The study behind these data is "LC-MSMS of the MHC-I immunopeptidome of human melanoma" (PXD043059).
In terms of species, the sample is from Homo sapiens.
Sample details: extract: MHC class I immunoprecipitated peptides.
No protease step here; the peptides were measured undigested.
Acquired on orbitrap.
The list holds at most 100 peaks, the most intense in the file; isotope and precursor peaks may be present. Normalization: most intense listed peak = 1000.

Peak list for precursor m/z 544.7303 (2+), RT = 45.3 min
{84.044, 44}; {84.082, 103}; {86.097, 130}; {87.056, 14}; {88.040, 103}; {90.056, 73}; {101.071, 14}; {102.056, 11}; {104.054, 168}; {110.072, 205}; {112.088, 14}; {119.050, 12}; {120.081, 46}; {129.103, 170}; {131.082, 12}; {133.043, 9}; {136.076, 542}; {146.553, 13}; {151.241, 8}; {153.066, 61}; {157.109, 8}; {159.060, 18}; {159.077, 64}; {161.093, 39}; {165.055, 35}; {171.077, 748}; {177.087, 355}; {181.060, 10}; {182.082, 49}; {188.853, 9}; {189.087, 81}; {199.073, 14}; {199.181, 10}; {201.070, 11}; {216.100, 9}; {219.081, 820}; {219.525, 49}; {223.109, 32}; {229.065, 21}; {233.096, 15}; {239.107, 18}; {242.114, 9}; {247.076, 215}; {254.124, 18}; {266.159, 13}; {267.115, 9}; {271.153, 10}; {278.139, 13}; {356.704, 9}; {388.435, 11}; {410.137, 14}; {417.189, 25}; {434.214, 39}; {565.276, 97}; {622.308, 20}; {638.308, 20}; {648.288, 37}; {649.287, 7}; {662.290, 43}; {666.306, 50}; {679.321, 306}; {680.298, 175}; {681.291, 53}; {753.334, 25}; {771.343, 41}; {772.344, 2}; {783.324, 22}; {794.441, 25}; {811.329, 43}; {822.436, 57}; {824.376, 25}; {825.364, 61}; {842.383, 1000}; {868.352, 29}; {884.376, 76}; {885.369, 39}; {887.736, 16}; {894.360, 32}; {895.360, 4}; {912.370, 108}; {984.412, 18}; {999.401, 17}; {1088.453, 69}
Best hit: DMYNRMTSA - 99%
Modifications: none | Calculated monoisotopic mass: 1087.4427 Da | Precursor mass error: +3.1 ppm | Share of listed intensity explained: 74% | Cleavages seen: 6 of 8 | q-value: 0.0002 | From protein: Mitochondrial import inner membrane translocase subunit Tim10 (TIMM10, P62072) | Residues: 20-28 | Organism: Homo sapiens | Order not shown by the fragments: D1-M2, R5-M6
Peak annotations: [(842.383, "y7"), (219.081, "a2"), (171.077, "internal-TS-H2O"), (136.076, "imm(Y)"), (177.087, "y2"), (679.321, "y6"), (247.076, "b2"), (104.054, "imm(M)"), (912.370, "b7"), (88.040, "a1"), (565.276, "y5"), (189.087, "internal-TS"), (884.376, "a7"), (90.056, "y1"), (1088.453, "precursor"), (159.077, "y2-H2O"), (825.364, "y7-NH3"), (662.290, "y6-NH3"), (811.329, "b6"), (434.214, "internal-YNR"), (161.093, "internal-TS-CO"), (894.360, "b7-H2O"), (824.376, "y7-H2O"), (783.324, "a6"), (229.065, "b2-H2O"), (999.401, "b8"), (233.096, "internal-MT"), (87.056, "imm(N)"), (112.088, "imm(R-NH3)"), (410.137, "b3"), (278.139, "y3"), (271.153, "internal-NR"), (895.360, "b7-H2O 13C")]